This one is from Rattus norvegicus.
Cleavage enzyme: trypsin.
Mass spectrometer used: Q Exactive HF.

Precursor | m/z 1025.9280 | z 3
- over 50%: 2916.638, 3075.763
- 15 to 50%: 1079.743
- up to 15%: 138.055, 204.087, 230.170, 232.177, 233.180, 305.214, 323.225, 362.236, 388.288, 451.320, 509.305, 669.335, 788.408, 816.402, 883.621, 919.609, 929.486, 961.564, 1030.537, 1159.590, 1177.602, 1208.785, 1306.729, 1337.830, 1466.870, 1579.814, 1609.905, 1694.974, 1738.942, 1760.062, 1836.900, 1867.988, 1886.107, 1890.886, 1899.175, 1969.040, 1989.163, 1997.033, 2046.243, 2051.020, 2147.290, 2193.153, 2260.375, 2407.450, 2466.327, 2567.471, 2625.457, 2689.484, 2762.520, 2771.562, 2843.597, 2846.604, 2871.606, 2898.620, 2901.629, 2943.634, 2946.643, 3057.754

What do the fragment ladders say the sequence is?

Precursor m/z 1025.9280 at 3+ works out to 3074.762 Da neutral mass.

y series | from C-terminus | start H2O + H+ (19.018):
y1 451.320: +432.302 = K(+304.21)
y2 883.621: +432.301 = K(+304.21)
y4 1079.743: +196.122 = maybe P + V; order not shown
y5 1208.785: +129.042 = E
y6 1337.830: +129.045 = E
y7 1466.870: +129.040 = E
y8 1899.175: +432.305 = K(+304.21)
y9 2046.243: +147.068 = F
y10 2147.290: +101.047 = T
y11 2260.375: +113.085 = L/I
y12 2407.450: +147.075 = F
y13 2567.471: +160.021 = C(+57.02)
MH+ - last y ion: 508.30 = maybe F + G, after taking off the terminal +304.21; order not shown

b series from the N-terminal end, starting value H+ (1.007):
b1 362.236: +361.229 = G with the terminal +304.21
b2 509.305: +147.069 = F
b3 669.335: +160.030 = C(+57.02)
b4 816.402: +147.067 = F
b5 929.486: +113.084 = L/I
b6 1030.537: +101.051 = T
b7 1177.602: +147.065 = F
b8 1609.905: +432.303 = K(+304.21)
b9 1738.942: +129.037 = E
b10 1867.988: +129.046 = E
b11 1997.033: +129.045 = E
b13 2193.153: +196.120 = maybe P + V; order not shown
b14 2625.457: +432.304 = K(+304.21)
Remaining mass between the last b ion and MH+ - H2O: 432.30 = K(+304.21)

Partial sequence: (+304.21)-GFC(+57.02)FLTFK(+304.21)EEE[gap 196.120]K(+304.21)K(+304.21). Leu and Ile weigh the same, so both are written L.

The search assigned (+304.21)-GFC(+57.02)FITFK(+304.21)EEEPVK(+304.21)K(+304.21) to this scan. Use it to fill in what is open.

- PV: calculated 196.121, observed 196.120
Its calculated mass is 3074.762 Da, and the precursor gives 3074.762.

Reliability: 0.99
Fragment ions: 3075.763 -> parent | 1079.743 -> y4 | 1997.033 -> b11 | 929.486 -> b5 | 451.320 -> y1 | 1867.988 -> b10 | 816.402 -> b4 | 305.214 -> whole tag | 2147.290 -> y10 | 883.621 -> y2 | 1208.785 -> y5 | 1609.905 -> b8 | 2625.457 -> b14 | 1030.537 -> b6 | 1466.870 -> y7 | 1337.830 -> y6 | 669.335 -> b3 | 1738.942 -> b9 | 1899.175 -> y8 | 362.236 -> b1 | 509.305 -> b2 | 2046.243 -> y9 | 788.408 -> a4 | 2567.471 -> y13 | 2407.450 -> y12 | 1177.602 -> b7 | 2193.153 -> b13 | 1969.040 -> a11 | 2260.375 -> y11 | 1159.590 -> b7-H2O